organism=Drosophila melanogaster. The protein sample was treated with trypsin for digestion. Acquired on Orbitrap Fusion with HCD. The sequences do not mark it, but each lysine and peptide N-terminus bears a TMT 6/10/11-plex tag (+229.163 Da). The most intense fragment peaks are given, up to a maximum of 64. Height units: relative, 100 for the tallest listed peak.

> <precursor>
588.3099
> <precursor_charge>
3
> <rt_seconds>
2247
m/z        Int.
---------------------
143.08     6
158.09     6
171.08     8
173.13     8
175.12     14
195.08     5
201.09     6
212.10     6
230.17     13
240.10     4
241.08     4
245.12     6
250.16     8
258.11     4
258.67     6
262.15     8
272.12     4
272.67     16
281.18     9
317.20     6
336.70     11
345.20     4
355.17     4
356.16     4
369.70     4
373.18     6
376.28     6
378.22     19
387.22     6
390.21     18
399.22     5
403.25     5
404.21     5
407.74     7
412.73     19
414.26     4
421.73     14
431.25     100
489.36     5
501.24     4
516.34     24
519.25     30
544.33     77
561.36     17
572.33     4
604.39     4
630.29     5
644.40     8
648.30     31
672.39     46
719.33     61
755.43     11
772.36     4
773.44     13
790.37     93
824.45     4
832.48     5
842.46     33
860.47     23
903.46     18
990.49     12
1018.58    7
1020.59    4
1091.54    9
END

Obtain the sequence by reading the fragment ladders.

At charge 3+, a precursor m/z of 588.3099 gives a neutral mass of 1761.908 Da.

From a start of water plus a proton (19.018), the y ions read from the C-terminal end:
y1 175.12: +156.10 = R
y2 262.15: +87.03 = S
y3 390.21: +128.06 = Q
y4 519.25: +129.04 = E
y5 648.30: +129.05 = E
y6 719.33: +71.03 = A
y7 790.37: +71.04 = A
y8 903.46: +113.09 = L/I
y9 990.49: +87.03 = S
y10 1091.54: +101.05 = T
Delta (MH+ - last y): 671.38 = a gap that this step does not resolve

b series, N-terminal end first, starting from the mass of a proton (1.007):
b1 317.20: +316.19 = S with the terminal +229.16
b2 431.25: +114.05 = N
b3 544.33: +113.08 = L/I
b4 672.39: +128.06 = Q
b5 773.44: +101.05 = T
b6 860.47: +87.03 = S

Sequence matched: SNLQTSIAAEEQSR (theoretical mass 1761.906 Da). Note that the steps do not separate L from I.

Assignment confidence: 99%
Labelled peaks: y1 (175.12), y2 (262.15), y3 (390.21), y4 (519.25), y5 (648.30), y6 (719.33), y7 (790.37), y8 (903.46), y9 (990.49), y10 (1091.54), b1 (317.20), b2 (431.25), b3 (544.33), b4 (672.39), b5 (773.44), b6 (860.47), y1-NH3 (158.09), y2-NH3 (245.12), y3-NH3 (373.18), y4-H2O (501.24), y5-H2O (630.29), y7-H2O (772.36), b5-H2O (755.43), b6-H2O (842.46), a2 (403.25), a3 (516.34), a4 (644.40), a6 (832.48), AA internal (143.08), AE internal (201.09), EQ-H2O internal (240.10), EQ internal (258.11), AAE internal (272.12), whole tag (230.17)